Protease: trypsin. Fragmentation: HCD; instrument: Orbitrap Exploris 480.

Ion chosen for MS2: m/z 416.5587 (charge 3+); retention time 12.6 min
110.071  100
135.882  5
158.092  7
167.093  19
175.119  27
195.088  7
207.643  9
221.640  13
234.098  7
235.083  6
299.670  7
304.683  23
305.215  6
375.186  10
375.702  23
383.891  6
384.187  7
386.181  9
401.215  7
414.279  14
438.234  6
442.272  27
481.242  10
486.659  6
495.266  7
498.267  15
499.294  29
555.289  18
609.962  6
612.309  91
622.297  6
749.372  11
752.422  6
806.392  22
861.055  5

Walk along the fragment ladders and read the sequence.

The precursor appears at m/z 416.5587 with charge 3+; its neutral mass is 1246.654 Da.

y ladder, starting at 19.018 for water plus a proton, read from the C-terminus:
y1 175.119: +156.101 = R
y3 401.215: +226.096 = possibly E + P
y4 498.267: +97.052 = P
y5 555.289: +57.022 = G
y6 612.309: +57.020 = G
y7 749.372: +137.063 = H
y8 806.392: +57.020 = G
Intact peptide (MH+) less the final y ion: 441.27 = H with the terminal +304.21

b series from the N-terminal end, starting value H+ (1.007):
b1 442.272: +441.265 = H with the terminal +304.21
b2 499.294: +57.022 = G

The steps fix (tmtpro)-HGHGGP[226.096 Da]R, where a mass stands for residues that they leave open.

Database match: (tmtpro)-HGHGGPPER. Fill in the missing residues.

226.096 = PE (calculated 226.095)
Peptide mass: 1246.649 Da (calculated).

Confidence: 0.99
Interpreted peaks: 175.119 y1, 401.215 y3, 498.267 y4, 555.289 y5, 612.309 y6, 749.372 y7, 375.186 y7++, 806.392 y8, 442.272 b1, 221.640 b1++, 499.294 b2, 375.702 b5++, 158.092 y1-NH3, 384.187 y3-NH3, 481.242 y4-NH3, 414.279 a1, 167.093 internal GH-CO, 195.088 internal GH, 110.071 immonium H, 305.215 intact tag